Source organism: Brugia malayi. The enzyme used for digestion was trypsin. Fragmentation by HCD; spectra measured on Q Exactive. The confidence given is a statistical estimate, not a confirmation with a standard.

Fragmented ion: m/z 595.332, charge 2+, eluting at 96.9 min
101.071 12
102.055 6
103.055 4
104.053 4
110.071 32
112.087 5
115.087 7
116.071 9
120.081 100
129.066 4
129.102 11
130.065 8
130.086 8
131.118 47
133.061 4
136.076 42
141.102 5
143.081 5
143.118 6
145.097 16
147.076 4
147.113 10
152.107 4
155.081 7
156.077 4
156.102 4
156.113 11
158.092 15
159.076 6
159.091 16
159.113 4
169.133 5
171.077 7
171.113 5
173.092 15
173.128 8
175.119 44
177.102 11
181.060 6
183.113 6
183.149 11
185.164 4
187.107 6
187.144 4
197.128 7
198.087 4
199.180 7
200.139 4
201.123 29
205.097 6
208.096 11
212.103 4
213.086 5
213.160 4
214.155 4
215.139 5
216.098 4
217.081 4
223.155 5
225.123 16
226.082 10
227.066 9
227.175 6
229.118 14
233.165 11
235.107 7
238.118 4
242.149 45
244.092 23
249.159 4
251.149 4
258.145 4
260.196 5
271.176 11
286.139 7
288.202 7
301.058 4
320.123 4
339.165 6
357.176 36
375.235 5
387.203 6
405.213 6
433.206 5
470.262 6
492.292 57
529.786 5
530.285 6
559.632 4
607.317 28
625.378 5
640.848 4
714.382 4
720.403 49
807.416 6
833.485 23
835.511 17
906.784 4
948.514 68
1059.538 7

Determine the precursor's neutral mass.
1188.649 Da; that is (m/z − 1.00728) times 2.

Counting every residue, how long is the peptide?
Residues: 10.

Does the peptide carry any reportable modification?
Nope.

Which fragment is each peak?
- Imm-Q, 101.071
- Imm-R-NH3, 112.087
- Imm-F, 120.081
- y1-NH3, 158.092
- y1, 175.119
- internal GF-CO, 177.102
- internal IL-CO, 199.180
- internal DI-CO, 201.123
- internal GF, 205.097
- a2, 214.155
- internal QD-CO, 216.098
- b2-NH3, 225.123
- internal IL, 227.175
- internal DI, 229.118
- b2, 242.149
- internal QD, 244.092
- y2-NH3, 271.176
- internal LDG, 286.139
- y2, 288.202
- internal DGF, 320.123
- b3-H2O, 339.165
- b3, 357.176
- internal LDGF, 433.206
- b4, 470.262
- y4, 492.292
- y9-H2O++, 529.786
- y9-H2O++ isotope, 530.285
- y5, 607.317
- y6, 720.403
- y7, 833.485
- y8, 948.514
- y9-NH3, 1059.538

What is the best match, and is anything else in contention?
LQDILDGFIR
Reliability: secure, 99%

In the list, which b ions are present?
b2, b3 and b4.

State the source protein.
Eukaryotic translation initiation factor 5 (Bm13979, A0A0I9R342), residues 168 to 177.

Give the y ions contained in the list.
y1, y2, y4, y5, y6, y7 and y8.

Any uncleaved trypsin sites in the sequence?
No.